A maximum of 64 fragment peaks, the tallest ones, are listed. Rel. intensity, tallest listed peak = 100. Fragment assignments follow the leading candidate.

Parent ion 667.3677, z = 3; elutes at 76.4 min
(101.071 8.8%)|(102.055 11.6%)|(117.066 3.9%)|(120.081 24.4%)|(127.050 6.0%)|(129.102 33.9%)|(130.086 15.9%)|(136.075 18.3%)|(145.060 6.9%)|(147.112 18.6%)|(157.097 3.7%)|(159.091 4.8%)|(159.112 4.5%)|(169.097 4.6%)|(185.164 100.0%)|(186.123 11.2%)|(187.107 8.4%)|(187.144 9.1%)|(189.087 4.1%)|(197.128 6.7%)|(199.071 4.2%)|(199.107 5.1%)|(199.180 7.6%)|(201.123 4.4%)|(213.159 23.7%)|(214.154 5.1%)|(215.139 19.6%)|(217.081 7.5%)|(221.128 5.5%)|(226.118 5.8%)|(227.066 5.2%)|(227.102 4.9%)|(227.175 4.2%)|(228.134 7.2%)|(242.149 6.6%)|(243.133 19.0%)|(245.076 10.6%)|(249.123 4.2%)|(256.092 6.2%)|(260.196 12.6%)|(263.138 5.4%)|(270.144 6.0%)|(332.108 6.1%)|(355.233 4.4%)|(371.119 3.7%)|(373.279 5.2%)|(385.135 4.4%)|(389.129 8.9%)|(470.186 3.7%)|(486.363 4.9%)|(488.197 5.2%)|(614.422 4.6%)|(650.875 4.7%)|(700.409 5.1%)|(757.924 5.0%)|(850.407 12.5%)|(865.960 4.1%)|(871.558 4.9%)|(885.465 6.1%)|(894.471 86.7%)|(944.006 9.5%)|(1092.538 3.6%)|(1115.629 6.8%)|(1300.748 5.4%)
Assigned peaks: [(147.112, "y1 +K"), (260.196, "y2 +I"), (373.279, "y3 +L"), (187.144, "y3²⁺"), (486.363, "y4 +L"), (614.422, "y5 +Q"), (871.558, "y8 +GTV"), (1115.629, "y10 +DE"), (1300.748, "y12 +GK"), (650.875, "y12²⁺"), (700.409, "y13²⁺ +V"), (757.924, "y14²⁺ +D"), (865.960, "y16²⁺ +SE"), (894.471, "y17²⁺ +G"), (944.006, "y18²⁺ +V"), (213.159, "b2 +LV"), (885.465, "b9"), (129.102, "y1-H2O"), (130.086, "y1-NH3"), (185.164, "a2"), (117.066, "int GS-CO"), (127.050, "int GS-H2O"), (145.060, "int GS"), (157.097, "int VG"), (186.123, "int GK"), (189.087, "int SE-CO"), (199.071, "int SE-H2O"), (199.180, "int LL-CO"), (201.123, "int TV"), (214.154, "int QL-CO"), (217.081, "int SE"), (227.066, "int ED-H2O"), (227.175, "int LL"), (228.134, "int VQ"), (242.149, "int QL"), (245.076, "int ED"), (332.108, "int SED"), (355.233, "int QLL"), (389.129, "int GSED"), (101.071, "Imm-Q"), (102.055, "Imm-E")]
Peptide call: LVGSEDVGKDEGTVQLLIK (secure)
Modified residues: none | Formula: C87H150N22O31 | Share of listed intensity explained: 73% | Bonds covered: 13 of 18 | Measured neutral mass: 1999.081 Da | Residues whose order the peaks leave open: S4-E5, G8-K9, D10-E11, G12-V14

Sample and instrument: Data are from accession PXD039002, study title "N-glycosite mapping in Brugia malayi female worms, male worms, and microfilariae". Origin (species): Brugia malayi. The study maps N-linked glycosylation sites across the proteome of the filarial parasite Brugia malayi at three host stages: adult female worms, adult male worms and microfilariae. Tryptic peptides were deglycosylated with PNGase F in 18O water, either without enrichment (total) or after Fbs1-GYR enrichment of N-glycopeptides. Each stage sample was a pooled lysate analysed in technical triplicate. Conditions of this sample: material: microfilariae; time: microfilariae; treatment: PNGase F deglycosylation in 18O water; extract: total tryptic peptides (no enrichment). Digestion: trypsin. Which instrument and fragmentation? Q Exactive and HCD.